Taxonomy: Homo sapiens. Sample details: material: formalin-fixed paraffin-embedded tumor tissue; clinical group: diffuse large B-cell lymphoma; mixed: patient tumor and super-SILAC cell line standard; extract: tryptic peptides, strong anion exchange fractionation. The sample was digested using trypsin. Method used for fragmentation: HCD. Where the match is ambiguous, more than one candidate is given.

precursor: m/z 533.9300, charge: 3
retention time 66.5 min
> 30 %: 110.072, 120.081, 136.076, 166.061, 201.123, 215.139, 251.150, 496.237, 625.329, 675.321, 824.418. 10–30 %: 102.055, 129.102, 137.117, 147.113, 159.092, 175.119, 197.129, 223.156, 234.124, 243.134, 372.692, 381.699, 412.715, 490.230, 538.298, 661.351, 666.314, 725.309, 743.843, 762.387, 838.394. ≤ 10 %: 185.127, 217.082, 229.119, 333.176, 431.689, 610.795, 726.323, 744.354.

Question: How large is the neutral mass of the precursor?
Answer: 1598.768 Da, the result of (m/z minus 1.00728) times 3.

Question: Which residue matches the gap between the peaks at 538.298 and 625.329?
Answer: The gap comes to 87.031. The residue that fits is serine (S), residue mass 87.032.

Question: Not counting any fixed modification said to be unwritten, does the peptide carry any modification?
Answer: Yep: deamidation on Q3.

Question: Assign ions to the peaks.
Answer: {"imm. H": 110.072, "imm. Y": 136.076, "y12+++": 496.237, "y5+": 625.329, "internal EL-CO": 215.139, "b2+": 251.150, "internal LS": 201.123, "y11++": 675.321, "y6+": 762.387, "y11-H2O++": 666.314, "y1+": 175.119, "y6++": 381.699, "imm. E": 102.055, "b6+": 725.309, "y4+": 538.298, "y12++": 743.843, "a2+": 223.156, "internal EL": 243.134, "b7+": 838.394, "y6-H2O++": 372.692, "y10++": 610.795, "internal ES": 217.082}

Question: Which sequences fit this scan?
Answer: IHQ(+0.98)ESELHSYLSR (0.99)